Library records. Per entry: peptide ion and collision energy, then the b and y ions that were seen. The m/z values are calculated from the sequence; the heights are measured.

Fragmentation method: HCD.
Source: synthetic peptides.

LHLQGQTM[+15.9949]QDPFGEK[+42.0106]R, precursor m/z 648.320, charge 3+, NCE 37
(175.119, 10)[y1] (251.150, 27)[b2] (345.224, 13)[y2] (364.234, 16)[b3] (388.208, 16)[y6^2]
(389.714, 3)[b7^2] (445.722, 2)[y7^2] (492.293, 9)[b4] (531.289, 24)[y4] (549.314, 4)[b5]
(677.373, 9)[b6] (678.357, 19)[y5] (775.410, 100)[y6] (778.421, 7)[b7] (890.437, 10)[y7]
(1018.495, 7)[y8] (1168.542, 2)[b10]

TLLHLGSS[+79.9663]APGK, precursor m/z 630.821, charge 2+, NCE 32
(147.113, 32)[y1] (204.134, 14)[y2] (215.139, 58)[b2] (301.187, 100)[y3] (328.223, 8)[b3]
(372.224, 38)[y4] (465.282, 52)[b4] (467.213, 15)[y9^2] (578.366, 33)[b5] (635.388, 12)[b6]
(683.276, 16)[y7] (933.419, 11)[y9]

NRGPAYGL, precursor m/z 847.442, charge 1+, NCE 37
(189.123, 16)[y2] (271.151, 100)[b2] (328.173, 38)[b3] (352.187, 35)[y3] (520.277, 24)[y5]
(577.298, 14)[y6] (659.326, 14)[b6]

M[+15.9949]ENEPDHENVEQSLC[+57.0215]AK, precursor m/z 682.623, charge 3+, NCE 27
(147.113, 8)[y1] (218.150, 11)[y2] (277.085, 42)[b2] (353.681, 4)[y6^2] (378.181, 23)[y3]
(391.128, 17)[b3] (418.203, 3)[y7^2] (435.158, 6)[b7^2] (467.737, 3)[y8^2] (491.265, 14)[y4]
(499.680, 12)[b8^2] (520.171, 29)[b4] (556.701, 33)[b9^2] (578.297, 41)[y5] (589.280, 2)[y10^2]
(606.235, 21)[b10^2] (657.809, 21)[y11^2] (670.757, 16)[b11^2] (706.355, 55)[y6] (715.322, 5)[y12^2]
(732.250, 2)[b6] (734.786, 5)[b12^2] (763.849, 100)[y13^2] (778.302, 3)[b13^2] (828.370, 17)[y14^2]
(835.398, 65)[y7] (885.392, 89)[y15^2] (934.466, 15)[y8] (949.913, 22)[y16^2] (998.352, 1)[b8]
(1048.509, 19)[y9] (1112.395, 7)[b9] (1177.552, 9)[y10] (1211.463, 5)[b10] (1340.506, 5)[b11]

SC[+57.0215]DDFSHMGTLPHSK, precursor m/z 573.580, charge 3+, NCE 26
(147.113, 3)[y1] (234.145, 5)[y2] (248.070, 25)[b2] (363.097, 3)[b3] (425.145, 4)[b7^2]
(468.257, 13)[y4] (478.124, 2)[b4] (490.665, 1)[b8^2] (504.258, 5)[y9^2] (547.774, 8)[y10^2]
(581.341, 3)[y5] (621.308, 11)[y11^2] (678.822, 15)[y12^2] (736.335, 100)[y13^2] (739.410, 14)[y7]
(816.351, 10)[y14^2] (870.450, 10)[y8]

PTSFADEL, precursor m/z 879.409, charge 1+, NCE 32
(132.102, 3)[y1] (199.108, 74)[b2] (261.145, 9)[y2] (286.140, 100)[b3] (376.171, 14)[y3]
(433.208, 61)[b4] (447.209, 8)[y4] (504.245, 36)[b5] (594.277, 11)[y5] (619.272, 100)[b6]
(748.315, 27)[b7]

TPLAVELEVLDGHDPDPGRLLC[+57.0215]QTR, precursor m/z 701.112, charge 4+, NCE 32
(175.119, 2)[y1] (199.108, 7)[b2] (312.192, 8)[b3] (383.229, 8)[b4] (482.297, 3)[b5]
(541.267, 2)[y14^3] (550.803, 100)[y9^2] (611.340, 2)[b6] (617.304, 2)[y16^3] (650.327, 2)[y17^3]
(656.843, 26)[y11^2] (693.341, 2)[y18^3] (714.357, 3)[y12^2] (724.424, 2)[b7] (731.036, 4)[y19^3]
(745.380, 2)[b14^2] (774.050, 5)[y20^3] (782.886, 2)[y13^2] (807.073, 4)[y21^3] (811.397, 9)[y14^2]
(830.752, 6)[y22^3] (851.420, 2)[b16^2] (853.467, 2)[b8] (868.446, 3)[y23^3] (868.910, 8)[y15^2]
(925.452, 8)[y16^2] (952.535, 2)[b9] (974.987, 4)[y17^2] (1039.508, 4)[y18^2] (1096.050, 2)[y19^2]
(1100.599, 4)[y9] (1160.571, 2)[y20^2] (1312.679, 1)[y11]

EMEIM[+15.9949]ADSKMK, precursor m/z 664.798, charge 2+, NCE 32
(147.113, 38)[y1] (261.090, 48)[b2] (278.153, 26)[y2] (390.133, 53)[b3] (406.248, 12)[y3]
(413.694, 16)[y7^2] (470.236, 31)[y8^2] (493.280, 49)[y4] (503.217, 4)[b4] (534.757, 13)[y9^2]
(600.277, 19)[y10^2] (608.307, 29)[y5] (679.344, 79)[y6] (826.380, 100)[y7] (939.464, 42)[y8]
(1068.506, 36)[y9] (1182.484, 2)[b10]

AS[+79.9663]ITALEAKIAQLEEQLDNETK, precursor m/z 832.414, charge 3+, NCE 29
(147.113, 11)[y1] (239.043, 10)[b2] (248.160, 24)[y2] (377.203, 7)[y3] (453.174, 4)[b4]
(488.733, 4)[y8^2] (491.246, 32)[y4] (524.212, 4)[b5] (553.254, 5)[y9^2] (606.273, 59)[y5]
(609.796, 10)[y10^2] (673.825, 8)[y11^2] (709.344, 3)[y12^2] (719.357, 55)[y6] (829.933, 21)[y14^2]
(847.416, 47)[y7] (865.452, 56)[y15^2] (929.973, 85)[y16^2] (976.458, 72)[y8] (986.515, 97)[y17^2]
(1022.034, 75)[y18^2] (1072.558, 100)[y19^2] (1105.501, 70)[y9] (1129.100, 9)[y20^2] (1149.592, 5)[b11]
(1218.585, 39)[y10] (1346.643, 15)[y11] (1417.681, 22)[y12]

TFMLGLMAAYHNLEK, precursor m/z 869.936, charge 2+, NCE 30
(147.113, 19)[y1] (249.123, 89)[b2] (380.164, 51)[b3] (503.282, 9)[y4] (550.269, 6)[b5]
(623.816, 17)[y11^2] (640.341, 22)[y5] (663.353, 16)[b6] (680.358, 27)[y12^2] (745.878, 19)[y13^2]
(803.405, 24)[y6] (865.431, 6)[b8] (874.442, 40)[y7] (945.479, 46)[y8] (1076.519, 59)[y9]
(1189.603, 20)[y10] (1246.625, 100)[y11] (1359.709, 29)[y12] (1463.717, 6)[b13] (1490.749, 7)[y13]